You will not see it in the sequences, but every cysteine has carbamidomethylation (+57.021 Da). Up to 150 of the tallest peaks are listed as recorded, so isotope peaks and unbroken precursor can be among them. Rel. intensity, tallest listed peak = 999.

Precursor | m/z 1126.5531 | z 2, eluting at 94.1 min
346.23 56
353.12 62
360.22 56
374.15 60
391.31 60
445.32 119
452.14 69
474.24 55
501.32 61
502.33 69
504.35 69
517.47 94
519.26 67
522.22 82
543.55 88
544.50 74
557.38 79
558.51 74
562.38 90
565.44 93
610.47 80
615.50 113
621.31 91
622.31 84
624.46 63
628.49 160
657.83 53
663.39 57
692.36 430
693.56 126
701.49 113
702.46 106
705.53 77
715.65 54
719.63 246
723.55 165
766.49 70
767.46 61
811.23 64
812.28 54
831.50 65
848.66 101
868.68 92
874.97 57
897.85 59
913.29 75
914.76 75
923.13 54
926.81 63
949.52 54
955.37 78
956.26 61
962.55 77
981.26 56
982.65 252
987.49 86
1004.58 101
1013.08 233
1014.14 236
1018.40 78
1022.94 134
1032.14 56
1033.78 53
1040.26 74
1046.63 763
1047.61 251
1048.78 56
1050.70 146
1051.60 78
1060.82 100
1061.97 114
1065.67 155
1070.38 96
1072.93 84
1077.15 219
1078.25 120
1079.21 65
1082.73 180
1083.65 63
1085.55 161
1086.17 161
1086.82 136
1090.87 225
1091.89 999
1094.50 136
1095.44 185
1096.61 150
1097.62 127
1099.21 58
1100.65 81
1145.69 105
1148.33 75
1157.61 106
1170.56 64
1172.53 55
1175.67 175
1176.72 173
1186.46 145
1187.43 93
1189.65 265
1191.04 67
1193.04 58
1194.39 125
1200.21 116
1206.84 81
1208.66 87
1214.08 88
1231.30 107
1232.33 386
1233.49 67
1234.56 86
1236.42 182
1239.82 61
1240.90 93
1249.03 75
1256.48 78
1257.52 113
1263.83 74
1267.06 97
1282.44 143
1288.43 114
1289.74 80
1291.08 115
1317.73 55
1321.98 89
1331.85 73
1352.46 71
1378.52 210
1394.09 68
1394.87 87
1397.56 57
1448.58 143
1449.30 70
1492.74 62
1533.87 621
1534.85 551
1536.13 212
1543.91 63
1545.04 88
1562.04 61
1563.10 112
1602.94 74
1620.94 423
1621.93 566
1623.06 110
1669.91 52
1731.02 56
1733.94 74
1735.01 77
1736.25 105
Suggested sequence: QVYQISPFNEPTGVAVM(ox)EAR
Est. probability: 99%
Modified residues: oxidation on M17 | Theoretical neutral mass: 2251.0943 Da | Precursor error: -1.2 ppm | Explained intensity: 30% | Bond coverage: 13 of 19 | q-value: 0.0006 | Precursor neutral mass: 2251.092 Da | Residues the ladder does not order: Q1-V2, P7-F8, G13-V14, M17-R20
Peak assignments:
522.22,y4+
621.31,y5+
692.36,y6+
848.66,y8+
949.52,y9+
1046.63,y10+
1175.67,y11+
1289.74,y12+
1533.87,y14+
1620.94,y15+
1733.94,y16+
1013.08,y18++
391.31,b3+
519.26,b4+
719.63,b6+
1206.84,b10+
1731.02,b16+
504.35,y4-H2O+
831.50,y8-NH3+
1157.61,y11-H2O+
1602.94,y15-H2O+
374.15,b3-NH3+
501.32,b4-H2O+
502.33,b4-NH3+
615.50,b5-NH3+
701.49,b6-H2O+
1189.65,b10-NH3+
1543.91,b14-NH3+
693.56,y6+ isotope
1047.61,y10+ isotope
1534.85,y14+ isotope
1735.01,y16+ isotope

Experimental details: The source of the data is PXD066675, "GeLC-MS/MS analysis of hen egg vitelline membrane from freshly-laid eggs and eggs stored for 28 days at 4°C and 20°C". Organism of origin: Gallus gallus. The sample: strain: Lohmann Tradition laying hens; material: egg vitelline membrane; time: 28 days storage; treatment: storage at 4 °C. Digest: trypsin. MS instrument: LTQ Orbitrap Velos. Expect fragment mass errors of up to 0.5 m/z.